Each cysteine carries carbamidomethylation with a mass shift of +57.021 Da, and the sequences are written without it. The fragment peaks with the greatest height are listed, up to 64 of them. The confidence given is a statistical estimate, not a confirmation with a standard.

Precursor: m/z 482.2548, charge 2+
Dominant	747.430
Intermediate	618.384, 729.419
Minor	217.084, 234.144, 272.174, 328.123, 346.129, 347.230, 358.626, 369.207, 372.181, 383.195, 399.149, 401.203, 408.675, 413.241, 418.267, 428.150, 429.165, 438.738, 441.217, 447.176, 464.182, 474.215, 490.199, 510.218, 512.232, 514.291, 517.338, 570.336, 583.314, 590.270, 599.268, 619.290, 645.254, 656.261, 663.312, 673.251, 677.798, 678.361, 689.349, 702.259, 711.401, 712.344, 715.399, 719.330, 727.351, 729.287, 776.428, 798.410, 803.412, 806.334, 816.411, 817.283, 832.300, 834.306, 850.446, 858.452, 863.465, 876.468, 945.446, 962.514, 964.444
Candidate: SEETVALSK, probability 0.99
Chemical formula: C40H70N10O17
Monoisotopic mass: 962.4920 Da
Matched intensity: 62%
Bonds covered: 7 of 8
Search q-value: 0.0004
Peptide ends: one end was not made by the enzyme
Interpreted peaks: b2 = 217.084, y2 = 234.144, b3 = 346.129, y3 = 347.230, internal-ETVA = 401.203, y4 = 418.267, b4-18 = 429.165, y8^2 = 438.738, b4 = 447.176, y5 = 517.338, b6-18 = 599.268, y6 = 618.384, b7-18 = 712.344, y7-18 = 729.419, y7 = 747.430, y8-18 = 858.452, y8 = 876.468

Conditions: Species of origin: Phytophthora nicotianae. Conditions of this sample: material: zoospore flagella membrane fraction; time: zoospore stage; medium: V8 liquid medium, then 2% water agar for 7 days, zoospores released in water; extract: membrane-enriched (Mem-PER), SDS-PAGE gel band in-gel tryptic digest. The sample was digested using trypsin. Data acquired on timsTOF Pro.